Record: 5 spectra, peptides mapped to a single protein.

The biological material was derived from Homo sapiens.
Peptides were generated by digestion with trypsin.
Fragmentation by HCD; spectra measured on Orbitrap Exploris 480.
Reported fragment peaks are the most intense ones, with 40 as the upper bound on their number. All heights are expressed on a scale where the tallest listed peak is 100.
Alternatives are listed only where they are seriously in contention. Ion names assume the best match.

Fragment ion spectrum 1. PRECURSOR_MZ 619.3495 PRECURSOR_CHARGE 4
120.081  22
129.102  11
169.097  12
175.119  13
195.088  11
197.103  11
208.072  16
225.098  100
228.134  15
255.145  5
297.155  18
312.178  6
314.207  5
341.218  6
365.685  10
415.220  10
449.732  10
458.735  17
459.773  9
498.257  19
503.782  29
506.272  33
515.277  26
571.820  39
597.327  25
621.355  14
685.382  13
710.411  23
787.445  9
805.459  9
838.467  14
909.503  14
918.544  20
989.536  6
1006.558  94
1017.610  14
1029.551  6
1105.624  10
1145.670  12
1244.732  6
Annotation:
y_1 +R	175.119
y_2 +H	312.178
y_3 +W	498.257
y_4 +V	597.327
y_5 +L	710.411
y_6 +Q	838.467
y_7 +A	909.503
y_8 +P	1006.558
y_8(2+)	503.782
y_9 +V	1105.624
b_2 +SH	225.098
b_6(2+)	297.155
b_7(2+) +H	365.685
b_8(2+) +V	415.220
b_9(2+) +S	458.735
b_10 +I	1029.551
b_10(2+)	515.277
b_11(2+) +I	571.820
b_12(2+) +V	621.355
b_13(2+) +Q	685.382
y_8-NH3	989.536
b_9-H2O(2+)	449.732
b_10-H2O(2+)	506.272
a_2	197.103
internal PA	169.097
internal VQ	228.134
internal SII	314.207
internal IVQ	341.218
Peptide call: SHPAVTHVSIIVQVPAQLVWHR, probability 99%

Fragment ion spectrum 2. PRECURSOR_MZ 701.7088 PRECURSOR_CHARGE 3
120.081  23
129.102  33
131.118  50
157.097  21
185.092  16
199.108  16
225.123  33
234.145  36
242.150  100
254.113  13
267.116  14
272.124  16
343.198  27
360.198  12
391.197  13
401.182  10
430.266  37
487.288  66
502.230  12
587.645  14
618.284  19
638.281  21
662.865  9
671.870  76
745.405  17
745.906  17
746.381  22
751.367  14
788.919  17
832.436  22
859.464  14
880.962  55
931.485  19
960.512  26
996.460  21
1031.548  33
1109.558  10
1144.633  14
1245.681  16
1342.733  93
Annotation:
y_3 +GQR	360.198
y_5 +EE	618.284
y_6 +K	746.381
y_7 +L	859.464
y_8 +T	960.512
y_9 +A	1031.548
y_10 +L	1144.633
y_11 +T	1245.681
y_12 +P	1342.733
y_12(2+)	671.870
y_13(2+) +F	745.405
y_14(2+) +S	788.919
y_15(2+) +S	832.436
y_16(2+) +P	880.962
y_16(3+)	587.645
y_17(2+) +T	931.485
b_2 +LQ	242.150
b_3 +T	343.198
y_12-H2O(2+)	662.865
b_2-NH3	225.123
internal PS-CO	157.097
internal PS	185.092
internal TP	199.108
internal PSS-H2O	254.113
internal PSS	272.124
Imm-F	120.081
y_13(2+) isotope	745.906
Peptide call: LQTPSSFPTLATLKEEGQR, probability 99%

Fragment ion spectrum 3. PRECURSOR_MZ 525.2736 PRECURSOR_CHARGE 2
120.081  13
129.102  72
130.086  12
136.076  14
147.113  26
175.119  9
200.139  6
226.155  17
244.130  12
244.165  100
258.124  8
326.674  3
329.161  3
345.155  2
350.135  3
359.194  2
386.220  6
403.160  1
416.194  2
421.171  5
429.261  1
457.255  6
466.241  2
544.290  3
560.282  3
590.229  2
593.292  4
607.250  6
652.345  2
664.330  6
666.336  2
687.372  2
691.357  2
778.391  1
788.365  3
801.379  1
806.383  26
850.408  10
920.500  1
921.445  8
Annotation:
y_1 +K	147.113
y_2 +P	244.165
y_3 +D	359.194
y_5 +SF	593.292
y_6 +A	664.330
y_7 +W	850.408
y_8 +A	921.445
b_2 +KA	200.139
b_3 +W	386.220
b_4 +A	457.255
b_5 +S	544.290
b_6 +F	691.357
b_7 +D	806.383
y_1-H2O	129.102
y_1-NH3	130.086
y_2-H2O	226.155
b_7-H2O	788.365
a_4	429.261
a_7	778.391
internal AW	258.124
internal AWA	329.161
internal WAS	345.155
internal SFD	350.135
internal AWAS	416.194
internal ASFD	421.171
Imm-F	120.081
Peptide call: KAWASFDPK, probability 99%

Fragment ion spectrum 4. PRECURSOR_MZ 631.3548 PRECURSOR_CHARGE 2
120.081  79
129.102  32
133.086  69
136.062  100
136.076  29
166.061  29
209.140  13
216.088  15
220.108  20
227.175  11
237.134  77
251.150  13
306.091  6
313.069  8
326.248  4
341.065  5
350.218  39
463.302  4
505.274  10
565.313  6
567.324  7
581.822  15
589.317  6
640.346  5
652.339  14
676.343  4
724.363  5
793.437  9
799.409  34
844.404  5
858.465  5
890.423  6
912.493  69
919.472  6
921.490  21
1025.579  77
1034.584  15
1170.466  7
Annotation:
y_5	505.274
y_6 +F	652.339
y_7 +F	799.409
y_8 +I	912.493
y_9 +L	1025.579
y_10(2+) +H	581.822
b_2 +VH	237.134
b_3 +L	350.218
b_4 +I	463.302
a_2	209.140
internal LI	227.175
internal HL	251.150
Imm-F	120.081
Peptide call: VHLIFFGSSVR, probability 99%

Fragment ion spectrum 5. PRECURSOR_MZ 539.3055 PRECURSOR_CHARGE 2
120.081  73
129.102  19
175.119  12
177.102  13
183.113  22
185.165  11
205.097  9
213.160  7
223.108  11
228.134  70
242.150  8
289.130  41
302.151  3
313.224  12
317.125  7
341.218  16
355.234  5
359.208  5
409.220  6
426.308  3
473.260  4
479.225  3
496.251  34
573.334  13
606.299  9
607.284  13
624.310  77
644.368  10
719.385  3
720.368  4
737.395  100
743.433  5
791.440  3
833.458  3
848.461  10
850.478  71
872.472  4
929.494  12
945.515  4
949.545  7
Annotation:
y_1 +R	175.119
y_3 +FS	409.220
y_4 +S	496.251
y_5 +Q	624.310
y_6 +L	737.395
y_7 +L	850.478
y_8 +V	949.545
b_3 +GAV	228.134
b_4 +L	341.218
y_4-NH3	479.225
y_5-H2O	606.299
y_5-NH3	607.284
y_6-H2O	719.385
y_6-NH3	720.368
y_7-NH3	833.458
a_4	313.224
internal VL-CO	185.165
internal VL	213.160
internal LQ	242.150
internal LLQ	355.234
Imm-F	120.081
Peptide call: GAVLLQSFSR, probability 99%

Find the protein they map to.
CST complex subunit CTC1 (CTC1, Q2NKJ3).

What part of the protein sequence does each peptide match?
SHPAVTHVSIIVQVPAQLVWHR (252-273), GAVLLQSFSR (427-436), LQTPSSFPTLATLKEEGQR (543-561), KAWASFDPK (562-570), VHLIFFGSSVR (796-806).

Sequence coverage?
Out of 1217 residues, 71; that is 6%.